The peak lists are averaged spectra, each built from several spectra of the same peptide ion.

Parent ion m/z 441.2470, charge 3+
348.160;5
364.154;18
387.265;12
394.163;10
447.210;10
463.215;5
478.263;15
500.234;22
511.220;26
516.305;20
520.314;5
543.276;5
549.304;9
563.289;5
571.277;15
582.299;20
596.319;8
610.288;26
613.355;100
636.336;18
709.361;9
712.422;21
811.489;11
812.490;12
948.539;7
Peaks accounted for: 364.154 internal PEH, 387.265 y3, 463.215 internal PEHV, 511.220 b4, 516.305 y4, 582.299 a5, 610.288 b5, 613.355 y5, 709.361 b6, 712.422 y6, 811.489 y7, 948.539 y8
Top hit: FPEHVVPEVIR
ID confidence: 99%
PTMs: none | Chemical formula: C62H96N16O16 | Monoisotopic mass: 1320.7190 Da | Matched intensity: 66%

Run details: The sample was taken from Zea mays. Fragmented by CID.